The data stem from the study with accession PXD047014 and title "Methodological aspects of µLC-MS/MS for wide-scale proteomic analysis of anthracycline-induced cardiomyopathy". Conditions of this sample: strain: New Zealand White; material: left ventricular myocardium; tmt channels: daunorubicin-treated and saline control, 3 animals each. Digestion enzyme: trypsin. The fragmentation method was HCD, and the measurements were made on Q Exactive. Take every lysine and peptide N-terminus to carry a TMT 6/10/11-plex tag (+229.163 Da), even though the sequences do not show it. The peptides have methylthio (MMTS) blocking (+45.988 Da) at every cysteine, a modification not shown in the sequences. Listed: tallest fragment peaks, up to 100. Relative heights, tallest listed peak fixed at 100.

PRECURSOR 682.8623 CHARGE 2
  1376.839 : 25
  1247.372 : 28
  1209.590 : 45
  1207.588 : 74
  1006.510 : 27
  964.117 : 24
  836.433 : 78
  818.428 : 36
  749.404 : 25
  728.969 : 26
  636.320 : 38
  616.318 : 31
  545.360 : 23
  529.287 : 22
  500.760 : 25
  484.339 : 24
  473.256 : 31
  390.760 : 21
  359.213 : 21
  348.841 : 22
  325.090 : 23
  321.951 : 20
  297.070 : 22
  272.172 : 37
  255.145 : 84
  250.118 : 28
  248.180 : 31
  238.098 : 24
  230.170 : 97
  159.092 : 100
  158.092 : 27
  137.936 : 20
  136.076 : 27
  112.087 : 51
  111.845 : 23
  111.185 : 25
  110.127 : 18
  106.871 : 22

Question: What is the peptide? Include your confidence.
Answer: ENYLSWAPR - very strong

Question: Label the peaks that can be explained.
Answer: R-17 immonium at 112.087, Y immonium at 136.076, y1-17 at 158.092, W immonium at 159.092, intact tag at 230.170, y2-17 at 255.145, y2 at 272.172, b1 at 359.213, b2 at 473.256, y4 at 529.287, y5 at 616.318, b3 at 636.320, b4 at 749.404, b5-18 at 818.428, b5 at 836.433, y8 at 1006.510

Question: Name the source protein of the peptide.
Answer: Plakophilin-2 (PKP2, A0A5F9CBV1), residues 208 to 216.

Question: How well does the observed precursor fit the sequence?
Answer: Compared with the calculated m/z (682.8616), the error amounts to +1.0 ppm.

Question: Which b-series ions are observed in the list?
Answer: b1, b2, b3, b4 and b5.

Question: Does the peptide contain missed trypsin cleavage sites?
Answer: No site was missed.